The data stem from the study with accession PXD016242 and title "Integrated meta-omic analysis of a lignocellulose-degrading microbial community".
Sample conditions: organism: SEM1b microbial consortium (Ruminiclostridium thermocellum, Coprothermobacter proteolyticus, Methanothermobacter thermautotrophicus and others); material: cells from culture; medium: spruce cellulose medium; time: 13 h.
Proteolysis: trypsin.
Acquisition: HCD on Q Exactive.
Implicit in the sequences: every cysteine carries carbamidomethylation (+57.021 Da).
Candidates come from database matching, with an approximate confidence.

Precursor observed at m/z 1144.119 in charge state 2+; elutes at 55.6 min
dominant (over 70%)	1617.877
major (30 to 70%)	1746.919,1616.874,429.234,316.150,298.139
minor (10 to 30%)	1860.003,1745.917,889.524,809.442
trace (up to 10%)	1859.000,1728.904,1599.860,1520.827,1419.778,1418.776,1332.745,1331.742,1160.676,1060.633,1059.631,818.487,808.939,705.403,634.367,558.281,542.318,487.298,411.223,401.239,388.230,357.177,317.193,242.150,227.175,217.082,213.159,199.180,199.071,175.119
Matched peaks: 175.119 is y1 +R, 317.193 is y3 +AA, 388.230 is y4 +A, 487.298 is y5 +V, 634.367 is y6 +F, 705.403 is y7 +A, 818.487 is y8 +L, 889.524 is y9 +A, 1059.631 is y11 +GI, 1160.676 is y12 +T, 1331.742 is y14 +GN, 1418.776 is y15 +S, 1616.874 is y17 +PT, 808.939 is y17 2+, 1745.917 is y18 +E, 1859.000 is y19 +I, 217.082 is b2 +DT, 316.150 is b3 +V, 429.234 is b4 +I, 542.318 is b5 +I, 1599.860 is y17-NH3, 1728.904 is y18-NH3, 199.071 is b2-H2O, 298.139 is b3-H2O, 411.223 is b4-H2O, 401.239 is a4, 199.180 is internal-II-CO, 213.159 is internal-VI, 227.175 is internal-II, 242.150 is internal-GIA, 809.442 is y17 2+ M+1, 1060.633 is y11 M+1, 1332.745 is y14 M+1, 1419.778 is y15 M+1, 1617.877 is y17 M+1, 1746.919 is y18 M+1
ID: DTVIIEPTSGNTGIALAFVAAAR
Assignment confidence: secure, 99%
Modified residues: none
Molecular formula: C101H167N27O33
Backbone bonds with an ion: 17 of 22
Organism: Acetivibrio thermocellus
Measured neutral mass: 2286.223 Da